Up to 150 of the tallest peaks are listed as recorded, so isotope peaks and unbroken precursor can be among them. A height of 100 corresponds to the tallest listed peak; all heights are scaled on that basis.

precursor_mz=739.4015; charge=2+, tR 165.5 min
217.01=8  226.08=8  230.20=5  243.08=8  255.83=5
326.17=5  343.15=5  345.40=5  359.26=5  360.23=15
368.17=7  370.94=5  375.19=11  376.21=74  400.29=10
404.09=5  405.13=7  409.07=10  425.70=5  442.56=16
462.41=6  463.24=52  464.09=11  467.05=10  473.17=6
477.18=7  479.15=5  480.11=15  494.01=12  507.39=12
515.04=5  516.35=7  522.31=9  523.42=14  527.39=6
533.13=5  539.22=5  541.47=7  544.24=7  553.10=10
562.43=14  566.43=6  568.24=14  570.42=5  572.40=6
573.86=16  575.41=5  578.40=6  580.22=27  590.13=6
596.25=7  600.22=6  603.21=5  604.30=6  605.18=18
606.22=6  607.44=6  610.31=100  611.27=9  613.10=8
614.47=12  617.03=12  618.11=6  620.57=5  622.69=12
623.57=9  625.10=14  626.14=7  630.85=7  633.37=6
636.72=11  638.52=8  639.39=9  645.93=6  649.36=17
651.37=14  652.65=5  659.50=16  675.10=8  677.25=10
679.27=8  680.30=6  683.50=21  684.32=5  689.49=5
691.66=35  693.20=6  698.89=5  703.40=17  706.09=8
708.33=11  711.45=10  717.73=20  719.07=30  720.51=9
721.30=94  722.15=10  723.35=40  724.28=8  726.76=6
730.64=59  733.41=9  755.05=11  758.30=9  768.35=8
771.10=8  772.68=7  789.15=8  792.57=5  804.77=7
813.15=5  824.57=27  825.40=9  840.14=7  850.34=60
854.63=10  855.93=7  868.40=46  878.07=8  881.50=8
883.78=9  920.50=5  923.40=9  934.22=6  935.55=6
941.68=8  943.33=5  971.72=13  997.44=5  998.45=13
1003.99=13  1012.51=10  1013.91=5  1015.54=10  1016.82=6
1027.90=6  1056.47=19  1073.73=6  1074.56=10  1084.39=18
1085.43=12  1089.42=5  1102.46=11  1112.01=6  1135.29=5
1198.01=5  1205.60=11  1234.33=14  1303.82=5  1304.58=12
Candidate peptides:
1. MLDFFTIFSK(+229.16), probability 99%
Modifications: a TMT 6/10/11-plex tag on K10
Molecular formula: C69[13C]4H109N12[15N]O17S
Calculated monoisotopic mass: 1476.7890 Da
Precursor error: -0.3 ppm
Share of listed intensity explained: 32%
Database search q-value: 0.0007
Protein match: Signal recognition particle receptor subunit alpha (SRPRA, P08240)
Position in protein: 1-10
Precursor neutral mass: 1476.788 Da
Stretches of unproven order: M1-D3
Matched peaks:
  217.01 a2
  359.26 y1-NH3
  360.23 b3
  376.21 y1
  463.24 y2
  464.09 y2 13C
  479.15 a4
  610.31 y3
  611.27 y3 13C
  723.35 y4
  724.28 y4 13C
  730.64 precursor-H2O++
  824.57 y5
  825.40 y5 13C
  850.34 b7-H2O
  868.40 b7
  997.44 b8-H2O
  1015.54 b8
  1084.39 b9-H2O
  1085.43 b9-H2O 13C
  1102.46 b9

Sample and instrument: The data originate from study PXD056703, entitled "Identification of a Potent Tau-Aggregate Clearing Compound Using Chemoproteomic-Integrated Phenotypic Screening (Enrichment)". Taxon: Homo sapiens. Experimental condition: strain: SH-SY5Y; material: cell lysate; extract: streptavidin enrichment of probe-labelled proteins. The peptides result from digestion with trypsin. The instrument in this experiment was Orbitrap Fusion Lumos; ions were fragmented by CID. Fragment masses are of low resolution, good to about 0.5 m/z.